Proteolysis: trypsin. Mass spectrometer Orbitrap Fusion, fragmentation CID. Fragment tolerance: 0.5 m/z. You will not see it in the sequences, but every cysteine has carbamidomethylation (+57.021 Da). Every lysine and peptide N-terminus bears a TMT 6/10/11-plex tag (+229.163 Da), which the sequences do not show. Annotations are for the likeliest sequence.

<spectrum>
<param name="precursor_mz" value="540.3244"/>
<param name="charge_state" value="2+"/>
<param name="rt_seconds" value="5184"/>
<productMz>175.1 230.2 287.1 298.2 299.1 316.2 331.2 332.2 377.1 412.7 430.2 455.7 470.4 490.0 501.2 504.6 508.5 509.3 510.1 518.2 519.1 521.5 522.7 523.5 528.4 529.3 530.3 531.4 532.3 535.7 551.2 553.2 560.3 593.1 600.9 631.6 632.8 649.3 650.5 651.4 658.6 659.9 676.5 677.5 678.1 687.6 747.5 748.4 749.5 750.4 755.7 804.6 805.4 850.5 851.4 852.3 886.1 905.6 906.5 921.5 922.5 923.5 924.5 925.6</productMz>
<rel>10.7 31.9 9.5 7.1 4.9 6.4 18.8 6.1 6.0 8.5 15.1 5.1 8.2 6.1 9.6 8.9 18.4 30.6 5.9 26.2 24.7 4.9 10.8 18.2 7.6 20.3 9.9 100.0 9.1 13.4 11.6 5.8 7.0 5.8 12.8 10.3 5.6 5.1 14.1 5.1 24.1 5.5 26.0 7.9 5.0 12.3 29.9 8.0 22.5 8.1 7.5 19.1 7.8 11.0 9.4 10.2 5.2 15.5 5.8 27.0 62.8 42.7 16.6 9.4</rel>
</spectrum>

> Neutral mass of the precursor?
Result 1078.634 Da; calc: (m/z − 1.00728) × 2.

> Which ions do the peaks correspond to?
y1 +R at 175.1, y5 at 551.2, y6 +V at 650.5, y7 +V at 749.5, b1 +T at 331.2, b2 +V at 430.2, b3 +V at 529.3, b4 +F at 676.5, b5 +A at 747.5, b6 +G at 804.6, b7 +T at 905.6, y3-NH3 at 316.2, a3 at 501.2, precursor-H2O++ at 531.4, y6 13C at 651.4, b4 13C at 677.5, b5 13C at 748.4, y7 13C at 750.4, b6 13C at 805.4, b7 13C at 906.5

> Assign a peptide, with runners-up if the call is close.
{"TVVFAGTR": "almost certain"}

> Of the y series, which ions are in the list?
y1, y5, y6 and y7.